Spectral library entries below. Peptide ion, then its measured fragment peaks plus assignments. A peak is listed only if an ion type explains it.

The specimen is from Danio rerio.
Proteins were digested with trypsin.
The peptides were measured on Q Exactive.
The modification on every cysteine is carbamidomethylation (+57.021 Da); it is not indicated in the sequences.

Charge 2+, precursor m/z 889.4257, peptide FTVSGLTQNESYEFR
136.075   263 <immonium Y>; 158.092   74 <y1-NH3+>; 175.119   459 <y1+>; 221.128   293 <a2+>; 231.113   585 <b2-H2O+>; 249.122   358 <b2+>; 258.145   88 <int SGL>; 322.186   437 <y2+>; 330.182   242 <b3-H2O+>; 451.234   103 <y3+>;
587.316   73 <b6-H2O+>; 614.289   168 <y4+>; 701.320   342 <y5+>; 830.369   175 <y6+>; 944.409   413 <y7+>; 1054.447   84 <y8-H2O+>; 1055.447   166 <y8-NH3+>; 1072.467   468 <y8+>; 1156.505   74 <y9-NH3+>; 1173.513   1000 <y9+>;
1286.594   221 <y10+>; 1326.605   116 <y11-NH3+>; 1343.629   488 <y11+>; 1412.658   73 <y12-H2O+>; 1430.653   619 <y12+>; 1529.741   109 <y13+>
Assignment confidence: 99%

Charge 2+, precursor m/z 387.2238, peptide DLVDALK
72.081   220 <immonium V>; 84.081   106 <immonium K-NH3>; 86.097   1000 <immonium L/I>; 88.040   47 <a1+>; 101.108   14 <immonium K>; 129.102   155 <y1-H2O+>; 130.086   123 <y1-NH3+>; 147.112   201 <y1+>; 157.133   166 <int AL-CO>; 159.076   20 <int DA-CO>;
185.128   53 <int AL>; 185.164   51 <int LV-CO>; 187.071   25 <int DA>; 187.108   27 <int VD-CO>; 201.123   807 <a2+>; 213.160   25 <int LV>; 215.102   48 <int VD>; 229.117   100 <b2+>; 242.186   21 <y2-H2O+>; 260.196   117 <y2+>;
286.139   163 <int VDA>; 300.155   21 <int DAL>; 331.233   95 <y3+>; 399.226   13 <int LVDA>; 446.260   118 <y4+>; 545.329   188 <y5+>
Assignment confidence: 98%

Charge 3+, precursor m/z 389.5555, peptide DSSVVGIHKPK
84.081   309 <immonium K-NH3>; 86.097   1000 <immonium L/I>; 88.040   202 <a1+>; 110.071   371 <immonium H>; 129.102   506 <y1-H2O+>; 130.086   217 <y1-NH3+>; 147.112   467 <y1+>; 175.071   513 <a2+>; 185.055   54 <b2-H2O+>; 203.066   325 <b2+>;
226.153   56 <y2-H2O+>; 244.165   161 <y2+>; 255.164   68 <y4++>; 272.087   43 <b3-H2O+>; 308.171   76 <int GIH>; 340.215   110 <y6++>; 372.261   51 <y3+>; 379.244   44 <int IHK>; 407.240   52 <int VGIH>; 436.266   138 <int GIHK>;
439.284   41 <y8++>; 482.800   46 <y9++>; 509.318   99 <y4+>; 679.424   185 <y6+>; 778.492   100 <y7+>
Assignment confidence: 99%

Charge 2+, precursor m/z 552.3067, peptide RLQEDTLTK
84.045   85 <immonium E-H2O>; 84.081   689 <immonium K-NH3>; 86.097   1000 <immonium L/I>; 88.040   50 <immonium D>; 101.071   68 <immonium Q>; 101.108   49 <immonium K>; 102.055   86 <immonium E>; 112.087   51 <immonium R-NH3>; 129.102   994 <y1-H2O+>; 130.086   437 <y1-NH3+>;
147.113   690 <y1+>; 230.149   153 <y2-H2O+>; 248.160   470 <y2+>; 361.243   43 <y3+>; 372.187   69 <b6++>; 462.291   112 <y4+>; 479.252   56 <b8++>; 527.292   78 <b4+>; 543.303   163 <p-H2O++>; 642.320   466 <b5+>;
725.355   130 <b6-H2O+>; 743.366   449 <b6+>; 828.457   318 <a7+>; 856.452   377 <b7+>; 929.504   86 <a8+>; 939.492   91 <b8-H2O+>; 957.503   163 <b8+>
Assignment confidence: 99%